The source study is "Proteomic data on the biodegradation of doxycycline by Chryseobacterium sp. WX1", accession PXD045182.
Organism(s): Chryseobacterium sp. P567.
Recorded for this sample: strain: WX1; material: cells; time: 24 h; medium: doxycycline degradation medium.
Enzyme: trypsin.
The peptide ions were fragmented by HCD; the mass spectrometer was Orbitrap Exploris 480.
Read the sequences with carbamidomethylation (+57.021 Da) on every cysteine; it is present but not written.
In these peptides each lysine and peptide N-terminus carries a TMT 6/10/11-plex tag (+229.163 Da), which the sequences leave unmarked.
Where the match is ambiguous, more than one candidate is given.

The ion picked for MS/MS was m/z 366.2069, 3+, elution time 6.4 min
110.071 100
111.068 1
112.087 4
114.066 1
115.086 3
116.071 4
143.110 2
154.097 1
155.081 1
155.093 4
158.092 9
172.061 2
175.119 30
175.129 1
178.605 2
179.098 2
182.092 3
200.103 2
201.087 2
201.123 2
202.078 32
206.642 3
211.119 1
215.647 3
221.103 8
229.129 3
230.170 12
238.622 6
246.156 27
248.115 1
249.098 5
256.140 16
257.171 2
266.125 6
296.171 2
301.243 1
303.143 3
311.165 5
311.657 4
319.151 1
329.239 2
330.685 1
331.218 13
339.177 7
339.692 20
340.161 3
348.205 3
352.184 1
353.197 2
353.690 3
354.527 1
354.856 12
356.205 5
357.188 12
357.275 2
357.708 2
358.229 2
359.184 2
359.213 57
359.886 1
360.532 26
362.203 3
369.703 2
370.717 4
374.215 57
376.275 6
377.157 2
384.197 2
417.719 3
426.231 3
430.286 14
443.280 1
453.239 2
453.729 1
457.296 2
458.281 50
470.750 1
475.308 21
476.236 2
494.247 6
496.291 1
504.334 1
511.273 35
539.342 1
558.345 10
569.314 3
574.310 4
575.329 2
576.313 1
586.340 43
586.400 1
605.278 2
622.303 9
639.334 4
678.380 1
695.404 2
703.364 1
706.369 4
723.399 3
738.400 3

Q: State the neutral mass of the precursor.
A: Take the m/z, subtract 1.00728, multiply what remains by 3, and you get 1095.599 Da.

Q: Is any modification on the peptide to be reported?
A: No.

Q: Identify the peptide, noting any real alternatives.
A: EVQHQAR [99%]

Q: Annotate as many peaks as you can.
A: 175.12 = y1; 246.16 = y2; 374.22 = y3; 511.27 = y4; 256.14 = y4^2; 639.33 = y5; 738.40 = y6; 369.70 = y6^2; 359.21 = b1; 458.28 = b2; 586.34 = b3; 723.40 = b4; 362.20 = b4^2; 426.23 = b5^2; 158.09 = y1-NH3; 229.13 = y2-NH3; 356.21 = y3-H2O; 357.19 = y3-NH3; 179.10 = y3-NH3^2; 494.25 = y4-NH3; 622.30 = y5-NH3; 311.66 = y5-NH3^2; 569.31 = b3-NH3; 706.37 = b4-NH3; 353.20 = b4-H2O^2; 353.69 = b4-NH3^2; 417.72 = b5-NH3^2; 453.24 = b6-NH3^2; 331.22 = a1; 430.29 = a2; 558.35 = a3; 695.40 = a4; 360.53 = precursor-NH3^3; 200.10 = QA internal; 266.13 = QH internal; 110.07 = immonium H; 112.09 = immonium R-NH3; 230.17 = whole tag